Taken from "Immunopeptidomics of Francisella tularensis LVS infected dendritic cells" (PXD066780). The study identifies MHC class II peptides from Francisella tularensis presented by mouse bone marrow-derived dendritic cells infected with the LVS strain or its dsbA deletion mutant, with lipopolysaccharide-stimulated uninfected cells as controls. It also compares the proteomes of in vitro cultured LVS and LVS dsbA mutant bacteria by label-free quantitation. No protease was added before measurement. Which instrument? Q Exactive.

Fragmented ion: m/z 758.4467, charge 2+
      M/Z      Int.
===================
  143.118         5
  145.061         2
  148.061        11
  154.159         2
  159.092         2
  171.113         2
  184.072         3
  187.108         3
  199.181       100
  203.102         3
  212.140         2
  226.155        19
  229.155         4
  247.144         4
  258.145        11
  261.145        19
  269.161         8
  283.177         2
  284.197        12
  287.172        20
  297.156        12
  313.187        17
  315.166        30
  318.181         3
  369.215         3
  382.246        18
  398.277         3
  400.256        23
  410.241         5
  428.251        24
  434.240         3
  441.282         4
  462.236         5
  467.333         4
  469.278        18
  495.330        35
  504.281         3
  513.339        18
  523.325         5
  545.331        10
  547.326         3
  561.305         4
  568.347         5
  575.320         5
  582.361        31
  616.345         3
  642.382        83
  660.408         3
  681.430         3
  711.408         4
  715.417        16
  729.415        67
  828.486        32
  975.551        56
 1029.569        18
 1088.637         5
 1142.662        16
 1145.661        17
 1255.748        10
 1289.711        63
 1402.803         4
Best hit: IIGSGIFVSPKGVLE (prob. 0.99)
Mods: none
Elemental formula: C71H118N16O20
Calculated mass: 1514.8708 Da
Backbone bonds with an ion: 12 of 14
From protein: Large neutral amino acids transporter small subunit 2 (Slc7a8, Q9QXW9)
Organism: Mus musculus
Marked peaks:
m/z 143.118: internal IG-CO
m/z 145.061: internal GS
m/z 148.061: y1
m/z 171.113: internal IG
m/z 187.108: internal VS
m/z 199.181: a2
m/z 226.155: internal PK
m/z 247.144: internal FV
m/z 258.145: internal IGS
m/z 261.145: y2
m/z 283.177: internal PKG
m/z 284.197: b3
m/z 313.187: internal SPK
m/z 315.166: internal IGSG
m/z 318.181: internal GIF
m/z 382.246: internal PKGV
m/z 398.277: internal KGVL
m/z 400.256: a5
m/z 410.241: b5-H2O
m/z 428.251: b5
m/z 495.330: internal PKGVL
m/z 523.325: b6-H2O
m/z 545.331: y5
m/z 642.382: y6
m/z 711.408: y7-H2O
m/z 729.415: y7
m/z 828.486: y8
m/z 975.551: y9
m/z 1088.637: y10
m/z 1145.661: y11
m/z 1255.748: b13
m/z 1289.711: y13
m/z 1402.803: y14